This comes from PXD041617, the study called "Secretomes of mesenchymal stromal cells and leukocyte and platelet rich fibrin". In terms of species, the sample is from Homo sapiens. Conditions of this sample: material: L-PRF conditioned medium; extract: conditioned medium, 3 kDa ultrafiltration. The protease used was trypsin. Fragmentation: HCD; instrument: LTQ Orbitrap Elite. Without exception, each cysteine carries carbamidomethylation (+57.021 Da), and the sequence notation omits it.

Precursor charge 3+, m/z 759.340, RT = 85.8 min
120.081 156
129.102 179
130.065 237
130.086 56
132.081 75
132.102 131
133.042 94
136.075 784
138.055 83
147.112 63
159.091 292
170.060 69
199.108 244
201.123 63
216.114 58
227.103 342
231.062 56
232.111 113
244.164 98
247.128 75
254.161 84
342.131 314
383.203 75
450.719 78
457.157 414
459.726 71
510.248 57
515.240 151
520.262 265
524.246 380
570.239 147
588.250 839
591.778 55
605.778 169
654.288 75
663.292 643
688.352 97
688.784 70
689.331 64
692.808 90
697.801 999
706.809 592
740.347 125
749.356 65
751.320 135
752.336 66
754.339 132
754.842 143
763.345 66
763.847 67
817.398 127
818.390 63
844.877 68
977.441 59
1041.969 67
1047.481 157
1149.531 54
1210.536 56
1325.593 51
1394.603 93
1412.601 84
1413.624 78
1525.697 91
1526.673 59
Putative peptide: RPEHPAETEYDSLYPEDDL, 99%
Calculated mass: 2274.9917 Da; Source protein: Fibrinogen gamma chain (FGG, P02679); Protein's organism: Homo sapiens; Peptide ends: one end was not made by the enzyme
Peak annotations: y1 at 132.102, immonium Y at 136.075, internal PE-CO at 199.108, internal SL at 201.123, internal PE at 227.103, internal DD at 231.062, y2 at 247.128, b2 at 254.161, internal PED at 342.131, b3 at 383.203, b8-H2O 2+ at 450.719, internal PEDD at 457.157, b8 2+ at 459.726, b9-H2O 2+ at 515.240, b4 at 520.262, b9 2+ at 524.246, y5-H2O at 570.239, y5 at 588.250, b10 2+ at 605.778, b11-H2O 2+ at 654.288, b11 2+ at 663.292, b6 at 688.352, b12-H2O 2+ at 697.801, b12 2+ at 706.809, y6 at 751.320, b13-H2O 2+ at 754.339, b13-NH3 2+ at 754.842, b13 2+ at 763.345, b13 2+ isotope at 763.847, b7 at 817.398, b14 2+ at 844.877, b9 at 1047.481, b10 at 1210.536, b11 at 1325.593, b12-H2O at 1394.603, b12 at 1412.601, b13 at 1525.697